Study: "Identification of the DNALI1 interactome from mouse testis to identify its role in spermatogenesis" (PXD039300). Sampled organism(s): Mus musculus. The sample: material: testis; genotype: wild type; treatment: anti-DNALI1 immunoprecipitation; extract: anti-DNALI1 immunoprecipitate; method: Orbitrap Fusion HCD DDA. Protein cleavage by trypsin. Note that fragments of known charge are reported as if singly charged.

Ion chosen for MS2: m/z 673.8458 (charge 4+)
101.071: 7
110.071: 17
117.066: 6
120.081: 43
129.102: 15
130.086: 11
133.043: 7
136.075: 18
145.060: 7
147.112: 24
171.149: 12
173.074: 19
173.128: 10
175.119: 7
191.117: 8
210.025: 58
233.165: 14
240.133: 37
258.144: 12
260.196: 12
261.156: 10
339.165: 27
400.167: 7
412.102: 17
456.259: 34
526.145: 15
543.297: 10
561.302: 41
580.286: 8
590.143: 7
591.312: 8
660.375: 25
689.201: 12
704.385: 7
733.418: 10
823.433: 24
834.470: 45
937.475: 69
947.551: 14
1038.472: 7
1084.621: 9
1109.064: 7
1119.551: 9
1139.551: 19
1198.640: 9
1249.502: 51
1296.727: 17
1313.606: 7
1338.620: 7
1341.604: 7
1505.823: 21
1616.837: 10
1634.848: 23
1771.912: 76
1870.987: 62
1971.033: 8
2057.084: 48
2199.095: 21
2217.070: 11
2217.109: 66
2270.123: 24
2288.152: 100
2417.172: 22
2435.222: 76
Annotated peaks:
175.119	y1
733.418	y6
834.470	y7
947.551	y8
1084.621	y9
1198.640	y10
1505.823	y13
1634.848	y14
1771.912	y15
591.312	y15^3+
1870.987	y16
2057.084	y18
2217.109	y19
2288.152	y20
2435.222	y21
145.060	b2
258.144	b3
2217.070	b20
1616.837	y14-H2O
2270.123	y20-H2O
240.133	b3-H2O
2199.095	b20-H2O
117.066	a2
110.071	imm. H
120.081	imm. F
133.043	imm. C(cam)
Ranked matches:
1. GSLFAC(cam)SVVHEGLHNHLTTK(fo)TISR - 0.55
2. GSLFAC(cam)SVVHEGLHNHLTTKTIS(fo)R - 0.15
3. GSLFAC(cam)SVVHEGLHNHLTTKT(fo)ISR - 0.05
4. GSLFAC(cam)SVVHEGLHNHLTT(fo)KTISR - 0.05
Same sequence; the site is what is uncertain.